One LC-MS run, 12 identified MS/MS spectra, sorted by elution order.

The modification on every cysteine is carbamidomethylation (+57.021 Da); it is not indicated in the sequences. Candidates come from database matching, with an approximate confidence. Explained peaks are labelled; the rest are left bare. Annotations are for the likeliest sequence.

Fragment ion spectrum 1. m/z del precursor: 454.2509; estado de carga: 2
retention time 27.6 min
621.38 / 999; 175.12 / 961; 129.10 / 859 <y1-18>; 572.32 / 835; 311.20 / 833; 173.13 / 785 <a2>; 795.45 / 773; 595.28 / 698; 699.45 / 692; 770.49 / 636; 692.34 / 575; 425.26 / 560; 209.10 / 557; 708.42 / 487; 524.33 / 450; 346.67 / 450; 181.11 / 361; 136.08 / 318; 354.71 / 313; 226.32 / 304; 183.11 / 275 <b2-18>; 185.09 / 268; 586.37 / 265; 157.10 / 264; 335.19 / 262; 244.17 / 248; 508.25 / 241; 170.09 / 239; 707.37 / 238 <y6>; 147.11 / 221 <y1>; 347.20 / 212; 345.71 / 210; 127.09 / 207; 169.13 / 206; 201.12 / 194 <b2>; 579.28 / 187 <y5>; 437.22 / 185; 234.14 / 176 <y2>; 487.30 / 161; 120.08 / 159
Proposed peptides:
* SLKDMVSK (prob. 90%)
Molecular formula: C38H70N10O13S
Theoretical neutral mass: 906.4845 Da
Explained intensity: 17%
Bonds covered: 4 of 7
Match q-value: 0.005
Observed mass: 906.487 Da
Residues whose order the peaks leave open: S1-L2, D4-V6
Likely interfering peptide: LSSPVLHR/2 at m/z 454.77, with 175.12 [y1], 425.26 [y3], 524.33 [y4], 621.38 [y5], 708.42 [y6], 795.45 [y7]

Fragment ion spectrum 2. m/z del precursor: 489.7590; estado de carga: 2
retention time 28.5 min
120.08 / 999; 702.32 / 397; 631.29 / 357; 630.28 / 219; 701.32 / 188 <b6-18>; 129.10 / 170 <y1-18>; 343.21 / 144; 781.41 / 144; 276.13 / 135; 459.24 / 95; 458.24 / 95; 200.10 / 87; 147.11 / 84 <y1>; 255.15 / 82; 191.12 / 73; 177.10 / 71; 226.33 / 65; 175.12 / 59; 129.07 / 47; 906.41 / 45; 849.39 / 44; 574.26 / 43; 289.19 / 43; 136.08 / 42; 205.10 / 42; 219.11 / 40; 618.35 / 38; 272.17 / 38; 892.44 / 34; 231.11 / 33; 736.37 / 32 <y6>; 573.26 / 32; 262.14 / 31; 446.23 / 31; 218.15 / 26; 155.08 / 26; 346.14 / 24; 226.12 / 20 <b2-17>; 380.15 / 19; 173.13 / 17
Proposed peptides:
* NKMDVMIK (prob. 90%)
Molecular formula: C41H75N11O12S2
Theoretical neutral mass: 977.5038 Da
Explained intensity: 12%
Bonds covered: 2 of 7
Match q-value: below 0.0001
Observed mass: 977.503 Da
Residues whose order the peaks leave open: N1-K2, M3-I7

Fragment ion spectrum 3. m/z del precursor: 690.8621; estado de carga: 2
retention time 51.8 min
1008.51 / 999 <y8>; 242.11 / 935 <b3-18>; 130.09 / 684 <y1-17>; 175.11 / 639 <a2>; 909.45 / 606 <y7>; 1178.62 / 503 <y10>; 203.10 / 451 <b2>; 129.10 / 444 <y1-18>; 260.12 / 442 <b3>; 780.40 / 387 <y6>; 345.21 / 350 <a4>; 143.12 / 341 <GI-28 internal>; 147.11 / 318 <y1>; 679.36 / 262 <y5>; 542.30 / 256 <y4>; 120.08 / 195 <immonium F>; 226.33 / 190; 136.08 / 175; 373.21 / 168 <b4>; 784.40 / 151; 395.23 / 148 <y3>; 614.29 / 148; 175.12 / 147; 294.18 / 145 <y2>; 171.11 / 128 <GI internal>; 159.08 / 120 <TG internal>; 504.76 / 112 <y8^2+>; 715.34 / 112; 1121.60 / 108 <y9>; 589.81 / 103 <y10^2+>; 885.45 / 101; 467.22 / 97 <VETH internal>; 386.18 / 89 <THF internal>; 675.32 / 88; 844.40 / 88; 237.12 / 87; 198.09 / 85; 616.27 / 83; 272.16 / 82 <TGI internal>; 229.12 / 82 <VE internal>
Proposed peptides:
* TTGIVETHFTFK (prob. 99%)
Molecular formula: C64H97N15O19
Theoretical neutral mass: 1379.7085 Da
Explained intensity: 86%
Bonds covered: 10 of 11
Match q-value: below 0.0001
Observed mass: 1379.710 Da
Residues whose order the peaks leave open: none

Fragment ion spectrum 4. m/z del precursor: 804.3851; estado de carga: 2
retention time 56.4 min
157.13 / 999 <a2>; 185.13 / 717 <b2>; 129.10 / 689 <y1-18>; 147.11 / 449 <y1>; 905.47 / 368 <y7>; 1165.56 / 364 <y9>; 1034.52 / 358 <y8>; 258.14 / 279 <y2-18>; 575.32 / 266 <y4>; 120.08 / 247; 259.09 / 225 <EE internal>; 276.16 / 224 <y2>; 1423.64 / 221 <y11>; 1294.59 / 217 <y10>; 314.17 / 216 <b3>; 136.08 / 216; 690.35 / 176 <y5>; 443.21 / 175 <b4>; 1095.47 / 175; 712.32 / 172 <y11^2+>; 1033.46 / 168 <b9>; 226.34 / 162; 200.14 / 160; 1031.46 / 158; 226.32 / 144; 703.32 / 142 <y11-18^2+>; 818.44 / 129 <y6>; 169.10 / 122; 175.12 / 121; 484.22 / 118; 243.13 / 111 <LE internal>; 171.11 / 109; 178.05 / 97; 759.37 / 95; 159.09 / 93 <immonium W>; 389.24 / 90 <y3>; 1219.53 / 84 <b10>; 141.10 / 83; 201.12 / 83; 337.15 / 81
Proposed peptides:
* ALEEMESKDWLEK (prob. 99%)
Molecular formula: C70H110N16O25S
Theoretical neutral mass: 1606.7549 Da
Explained intensity: 76%
Bonds covered: 11 of 12
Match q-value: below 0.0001
Observed mass: 1606.756 Da
Residues whose order the peaks leave open: A1-L2

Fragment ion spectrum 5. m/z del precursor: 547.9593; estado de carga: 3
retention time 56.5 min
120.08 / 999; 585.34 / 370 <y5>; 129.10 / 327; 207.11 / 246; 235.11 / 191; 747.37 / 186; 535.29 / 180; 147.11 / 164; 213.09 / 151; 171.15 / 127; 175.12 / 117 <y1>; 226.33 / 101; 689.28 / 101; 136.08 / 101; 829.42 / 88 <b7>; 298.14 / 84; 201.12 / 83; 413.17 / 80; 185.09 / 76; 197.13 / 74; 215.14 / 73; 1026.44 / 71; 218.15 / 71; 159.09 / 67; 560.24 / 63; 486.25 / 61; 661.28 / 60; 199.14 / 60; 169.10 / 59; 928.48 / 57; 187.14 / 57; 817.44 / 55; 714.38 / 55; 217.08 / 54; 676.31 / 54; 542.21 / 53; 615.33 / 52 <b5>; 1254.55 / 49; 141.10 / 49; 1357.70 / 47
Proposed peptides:
* NKVCLVDVEPEALR (prob. 90%)
Molecular formula: C70H120N20O23S
Theoretical neutral mass: 1640.8556 Da
Explained intensity: 13%
Bonds covered: 4 of 13
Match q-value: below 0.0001
Protein's organism: Rattus norvegicus
Observed mass: 1640.856 Da
Residues whose order the peaks leave open: N1-L5, V6-D7, V8-E9, P10-L13

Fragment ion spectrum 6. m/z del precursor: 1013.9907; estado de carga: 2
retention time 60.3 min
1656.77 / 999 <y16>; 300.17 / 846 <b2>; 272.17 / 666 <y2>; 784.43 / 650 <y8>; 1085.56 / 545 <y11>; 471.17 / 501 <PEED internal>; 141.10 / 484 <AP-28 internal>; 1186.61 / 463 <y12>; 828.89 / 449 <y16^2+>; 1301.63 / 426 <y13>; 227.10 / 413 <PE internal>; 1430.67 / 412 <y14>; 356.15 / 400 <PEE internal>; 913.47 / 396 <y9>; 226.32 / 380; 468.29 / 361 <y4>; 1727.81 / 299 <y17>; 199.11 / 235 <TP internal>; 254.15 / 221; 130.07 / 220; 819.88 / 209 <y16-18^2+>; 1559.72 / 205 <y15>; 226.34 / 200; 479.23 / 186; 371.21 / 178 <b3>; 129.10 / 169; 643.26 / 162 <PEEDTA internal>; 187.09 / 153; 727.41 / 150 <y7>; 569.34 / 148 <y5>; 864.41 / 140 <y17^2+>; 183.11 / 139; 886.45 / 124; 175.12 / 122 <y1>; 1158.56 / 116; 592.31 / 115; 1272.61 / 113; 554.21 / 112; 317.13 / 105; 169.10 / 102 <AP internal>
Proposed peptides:
* LWAPEEDTATEGGTTPVPR (prob. 99%)
Molecular formula: C88H135N23O32
Theoretical neutral mass: 2025.9643 Da
Explained intensity: 81%
Bonds covered: 14 of 18
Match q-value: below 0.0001
Observed mass: 2025.967 Da
Residues whose order the peaks leave open: L1-W2, A9-T10, G13-T14, P16-V17

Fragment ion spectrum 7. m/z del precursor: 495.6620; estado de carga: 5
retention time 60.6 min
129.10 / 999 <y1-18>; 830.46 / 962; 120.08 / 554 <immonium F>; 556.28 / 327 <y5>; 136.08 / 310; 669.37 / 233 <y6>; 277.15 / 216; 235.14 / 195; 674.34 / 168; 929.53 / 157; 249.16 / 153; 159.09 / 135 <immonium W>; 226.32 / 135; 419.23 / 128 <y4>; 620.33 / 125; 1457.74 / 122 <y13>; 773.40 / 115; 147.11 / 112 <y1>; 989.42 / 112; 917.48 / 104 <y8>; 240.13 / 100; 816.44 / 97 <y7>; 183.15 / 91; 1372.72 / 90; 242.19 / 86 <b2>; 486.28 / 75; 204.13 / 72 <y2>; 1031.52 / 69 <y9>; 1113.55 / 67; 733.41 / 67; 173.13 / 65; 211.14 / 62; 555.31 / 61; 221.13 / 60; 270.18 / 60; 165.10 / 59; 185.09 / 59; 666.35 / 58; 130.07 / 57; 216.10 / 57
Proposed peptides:
* LKFQGWEKPSLENTFIHNTGK (prob. 99%)
Molecular formula: C114H172N30O32
Theoretical neutral mass: 2473.2754 Da
Explained intensity: 45%
Bonds covered: 10 of 20
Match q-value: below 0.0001
Protein's organism: Rattus norvegicus
Observed mass: 2473.274 Da
Residues whose order the peaks leave open: L1-K2, F3-K8, P9-E12, N18-T19
Likely interfering peptide: M(ox)KPLMGVIYVPLTDKEK/4 at m/z 495.27, with 486.28 [b4], 620.33 [y5], 674.34 [b6], 733.41 [y6], 773.40 [b7], 830.46 [y7], 929.53 [y8]

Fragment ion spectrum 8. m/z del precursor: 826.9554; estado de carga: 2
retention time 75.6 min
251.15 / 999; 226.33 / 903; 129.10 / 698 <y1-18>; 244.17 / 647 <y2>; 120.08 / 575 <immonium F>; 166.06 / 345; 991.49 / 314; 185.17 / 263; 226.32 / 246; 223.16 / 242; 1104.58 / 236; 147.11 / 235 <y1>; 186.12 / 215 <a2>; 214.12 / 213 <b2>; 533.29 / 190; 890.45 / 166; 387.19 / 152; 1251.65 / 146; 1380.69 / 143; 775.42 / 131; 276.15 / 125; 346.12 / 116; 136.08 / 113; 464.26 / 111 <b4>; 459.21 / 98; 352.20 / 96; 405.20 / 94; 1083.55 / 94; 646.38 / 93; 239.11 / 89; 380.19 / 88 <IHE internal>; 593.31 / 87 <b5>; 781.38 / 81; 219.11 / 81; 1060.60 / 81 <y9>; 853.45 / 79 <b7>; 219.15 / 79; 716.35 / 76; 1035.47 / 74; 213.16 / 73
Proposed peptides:
* NVIHELFLNTLDPK (prob. 90%)
Molecular formula: C76H121N19O22
Theoretical neutral mass: 1651.8934 Da
Explained intensity: 34%
Bonds covered: 6 of 13
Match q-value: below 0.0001
Protein's organism: Rattus norvegicus
Observed mass: 1651.896 Da
Residues whose order the peaks leave open: N1-V2, I3-H4, L6-F7, L8-D12

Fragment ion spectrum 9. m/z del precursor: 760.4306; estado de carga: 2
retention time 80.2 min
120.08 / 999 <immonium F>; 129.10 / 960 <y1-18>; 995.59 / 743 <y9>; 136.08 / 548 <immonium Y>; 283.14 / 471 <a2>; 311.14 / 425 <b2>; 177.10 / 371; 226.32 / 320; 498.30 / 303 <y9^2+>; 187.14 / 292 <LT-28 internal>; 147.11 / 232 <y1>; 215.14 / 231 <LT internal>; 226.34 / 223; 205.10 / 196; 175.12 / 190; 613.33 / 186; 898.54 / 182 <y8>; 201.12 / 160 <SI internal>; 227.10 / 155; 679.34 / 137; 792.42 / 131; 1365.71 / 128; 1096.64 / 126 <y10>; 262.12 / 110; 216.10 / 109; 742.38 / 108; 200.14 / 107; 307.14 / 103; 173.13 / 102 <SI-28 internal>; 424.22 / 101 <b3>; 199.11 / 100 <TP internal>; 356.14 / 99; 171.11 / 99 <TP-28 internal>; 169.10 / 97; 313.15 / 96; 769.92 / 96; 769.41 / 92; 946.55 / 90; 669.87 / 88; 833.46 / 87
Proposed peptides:
* FYLTPPQVNSILK (prob. 90%)
Molecular formula: C73H114N16O19
Theoretical neutral mass: 1518.8446 Da
Explained intensity: 65%
Bonds covered: 5 of 12
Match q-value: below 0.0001
Protein's organism: Rattus norvegicus
Observed mass: 1518.847 Da
Residues whose order the peaks leave open: F1-Y2, P6-L12

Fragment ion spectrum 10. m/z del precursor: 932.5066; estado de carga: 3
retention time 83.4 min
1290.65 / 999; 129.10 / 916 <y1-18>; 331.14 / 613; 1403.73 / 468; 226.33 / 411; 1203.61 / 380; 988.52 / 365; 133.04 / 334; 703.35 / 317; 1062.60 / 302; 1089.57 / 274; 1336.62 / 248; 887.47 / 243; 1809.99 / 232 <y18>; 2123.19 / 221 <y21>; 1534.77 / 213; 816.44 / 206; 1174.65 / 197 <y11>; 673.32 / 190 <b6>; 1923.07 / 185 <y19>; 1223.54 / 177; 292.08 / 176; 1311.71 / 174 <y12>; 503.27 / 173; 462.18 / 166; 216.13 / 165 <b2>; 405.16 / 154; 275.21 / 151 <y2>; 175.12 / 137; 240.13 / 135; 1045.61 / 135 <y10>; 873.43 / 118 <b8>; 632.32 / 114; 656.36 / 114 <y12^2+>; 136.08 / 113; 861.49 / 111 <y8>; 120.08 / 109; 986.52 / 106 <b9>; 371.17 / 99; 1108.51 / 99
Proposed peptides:
* SKDDQVTVIGAGVTLHEALAAAEMLKK (prob. 90%)
Molecular formula: C121H207N33O40S
Theoretical neutral mass: 2794.4899 Da
Explained intensity: 30%
Bonds covered: 9 of 26
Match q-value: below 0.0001
Protein's organism: Rattus norvegicus
Observed mass: 2794.498 Da
Residues whose order the peaks leave open: S1-K2, D3-V6, T7-V8, G10-L15, A18-L19, A20-L25
Likely interfering peptide: AVCMLSNTTAIAEAWAR/2 at m/z 932.96, with 175.12 [y1], 331.14 [b3], 462.18 [b4], 503.27 [y4], 632.32 [y5], 703.35 [y6], 816.44 [y7], 887.47 [y8], 988.52 [y9], 1089.57 [y10], 1203.61 [y11], 1290.65 [y12], 1403.73 [y13], 1534.77 [y14]

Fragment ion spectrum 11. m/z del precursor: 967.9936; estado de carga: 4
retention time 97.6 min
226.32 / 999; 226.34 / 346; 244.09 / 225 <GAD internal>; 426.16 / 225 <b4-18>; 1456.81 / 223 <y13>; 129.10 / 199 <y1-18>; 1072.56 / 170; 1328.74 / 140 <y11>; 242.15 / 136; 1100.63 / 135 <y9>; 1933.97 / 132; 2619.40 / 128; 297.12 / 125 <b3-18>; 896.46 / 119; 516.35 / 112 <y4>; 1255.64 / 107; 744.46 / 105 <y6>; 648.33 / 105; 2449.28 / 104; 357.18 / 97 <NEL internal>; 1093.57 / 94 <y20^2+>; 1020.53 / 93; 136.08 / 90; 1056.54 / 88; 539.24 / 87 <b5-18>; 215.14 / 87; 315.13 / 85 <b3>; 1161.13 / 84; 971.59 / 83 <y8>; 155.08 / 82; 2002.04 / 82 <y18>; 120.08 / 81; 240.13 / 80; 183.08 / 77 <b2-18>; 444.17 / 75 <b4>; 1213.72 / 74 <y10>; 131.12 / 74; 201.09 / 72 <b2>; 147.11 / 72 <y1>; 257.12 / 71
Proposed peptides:
* EANELQQWINEKEAALTSEEVGADLEQVEVLQKK (prob. 90%)
Molecular formula: C167H270N44O61
Theoretical neutral mass: 3867.9378 Da
Explained intensity: 43%
Bonds covered: 13 of 33
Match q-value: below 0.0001
Observed mass: 3867.945 Da
Residues whose order the peaks leave open: E1-A2, L5-A14, A15-L16, T17-V21, G22-A23, Q27-V28, E29-V30, L31-K33

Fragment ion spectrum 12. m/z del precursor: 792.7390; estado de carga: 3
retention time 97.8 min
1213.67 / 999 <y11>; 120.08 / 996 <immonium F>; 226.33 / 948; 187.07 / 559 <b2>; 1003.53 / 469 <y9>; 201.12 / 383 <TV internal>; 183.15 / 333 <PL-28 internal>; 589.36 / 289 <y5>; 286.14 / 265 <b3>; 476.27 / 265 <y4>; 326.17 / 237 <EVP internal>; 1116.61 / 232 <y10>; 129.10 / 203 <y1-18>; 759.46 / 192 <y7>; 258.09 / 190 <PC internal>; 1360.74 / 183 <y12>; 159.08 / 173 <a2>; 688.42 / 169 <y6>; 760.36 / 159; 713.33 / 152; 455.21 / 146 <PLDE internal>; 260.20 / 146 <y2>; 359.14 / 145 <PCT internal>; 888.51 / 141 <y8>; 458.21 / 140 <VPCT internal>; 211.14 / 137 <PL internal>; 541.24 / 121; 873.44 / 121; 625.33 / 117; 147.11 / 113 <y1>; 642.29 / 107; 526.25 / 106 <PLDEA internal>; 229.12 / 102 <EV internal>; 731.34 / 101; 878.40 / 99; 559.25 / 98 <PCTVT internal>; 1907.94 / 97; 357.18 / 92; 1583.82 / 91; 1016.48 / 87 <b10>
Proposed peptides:
* GEVPCTVTTAFPLDEAVLSELK (prob. 98%)
Molecular formula: C105H170N24O36S
Theoretical neutral mass: 2375.1930 Da
Explained intensity: 77%
Bonds covered: 13 of 21
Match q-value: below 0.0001
Observed mass: 2375.195 Da
Residues whose order the peaks leave open: G1-E2, P4-A10, S19-E20

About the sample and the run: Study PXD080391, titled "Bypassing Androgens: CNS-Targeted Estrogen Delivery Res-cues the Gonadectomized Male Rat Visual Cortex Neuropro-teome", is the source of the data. Sample source (organism): Rattus norvegicus. Conditions of this sample: strain: Brown Norway; material: visual cortex; treatment: orchiectomy. The proteins were cleaved with trypsin. Measurements were performed with Orbitrap Exploris 480 as the instrument.